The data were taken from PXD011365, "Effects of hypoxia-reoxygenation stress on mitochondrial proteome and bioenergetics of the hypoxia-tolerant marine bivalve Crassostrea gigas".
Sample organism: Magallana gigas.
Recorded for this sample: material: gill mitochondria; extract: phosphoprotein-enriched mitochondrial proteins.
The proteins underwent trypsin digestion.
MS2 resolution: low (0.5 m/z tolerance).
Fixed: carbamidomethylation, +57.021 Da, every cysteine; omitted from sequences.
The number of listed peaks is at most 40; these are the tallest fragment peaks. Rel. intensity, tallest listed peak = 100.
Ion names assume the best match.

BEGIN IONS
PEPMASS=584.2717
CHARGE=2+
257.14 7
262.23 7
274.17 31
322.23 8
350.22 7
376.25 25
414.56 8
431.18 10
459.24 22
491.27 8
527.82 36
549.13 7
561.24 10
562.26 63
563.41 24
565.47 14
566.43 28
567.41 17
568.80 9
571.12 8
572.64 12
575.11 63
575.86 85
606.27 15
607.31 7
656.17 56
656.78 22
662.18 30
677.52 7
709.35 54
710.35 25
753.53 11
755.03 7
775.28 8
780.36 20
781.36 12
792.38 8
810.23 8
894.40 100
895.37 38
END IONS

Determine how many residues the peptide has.
It has 9 residues.

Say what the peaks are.
262.23 y2 +SR | 376.25 y3 +N | 562.26 y4 +W | 709.35 y5 +F | 780.36 y6 +A | 894.40 y7 +N | 527.82 y8^2 +C | 274.17 b2 +LC | 459.24 b4 +NA | 606.27 b5 +F | 792.38 b6 +W | 257.14 b2-NH3 | 775.28 b6-NH3 | 431.18 a4 | 575.11 precursor-H2O^2 | 563.41 y4 M+1 | 607.31 b5 M+1 | 710.35 y5 M+1 | 781.36 y6 M+1 | 895.37 y7 M+1

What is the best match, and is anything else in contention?
LCNAFWNSR - 99%